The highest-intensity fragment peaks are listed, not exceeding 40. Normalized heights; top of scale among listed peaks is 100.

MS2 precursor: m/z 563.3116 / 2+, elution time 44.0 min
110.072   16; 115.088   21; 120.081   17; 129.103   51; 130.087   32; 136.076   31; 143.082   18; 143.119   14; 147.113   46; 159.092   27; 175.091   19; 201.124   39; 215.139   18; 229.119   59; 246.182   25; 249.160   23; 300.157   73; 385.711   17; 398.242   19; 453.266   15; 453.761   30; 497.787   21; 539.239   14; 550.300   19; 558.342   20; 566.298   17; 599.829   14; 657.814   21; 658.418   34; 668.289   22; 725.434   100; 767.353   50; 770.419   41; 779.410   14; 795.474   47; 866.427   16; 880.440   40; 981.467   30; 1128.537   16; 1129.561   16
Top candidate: MAQHAEVLVK, 99%
Mods: none | Share of listed intensity explained: 48% | Neutral mass: 1124.609 Da | Residues the ladder does not order: A2-Q3
Peak annotations:
110.072   16 "immonium H"; 115.088   21 "n/a"; 120.081   17 "n/a"; 129.103   51 "y(1)-H2O"; 130.087   32 "y(1)-NH3"; 136.076   31 "n/a"; 143.082   18 "n/a"; 143.119   14 "n/a"; 147.113   46 "y(1)"; 159.092   27 "n/a"; 175.091   19 "a(2)"; 201.124   39 "n/a"; 215.139   18 "n/a"; 229.119   59 "n/a"; 246.182   25 "y(2)"; 249.160   23 "n/a"; 300.157   73 "int AEV"; 385.711   17 "n/a"; 398.242   19 "y(7)++"; 453.266   15 "y(8)-H2O++"; 453.761   30 "y(8)-NH3++"; 497.787   21 "y(9)++"; 539.239   14 "b(5)"; 550.300   19 "n/a"; 558.342   20 "n/a"; 566.298   17 "n/a"; 599.829   14 "n/a"; 657.814   21 "n/a"; 658.418   34 "y(6)"; 668.289   22 "b(6)"; 725.434   100 "n/a"; 767.353   50 "b(7)"; 770.419   41 "n/a"; 779.410   14 "n/a"; 795.474   47 "y(7)"; 866.427   16 "n/a"; 880.440   40 "b(8)"; 981.467   30 "n/a"; 1128.537   16 "n/a"; 1129.561   16 "n/a"

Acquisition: Sample organism: Homo sapiens. Acquired with HCD fragmentation.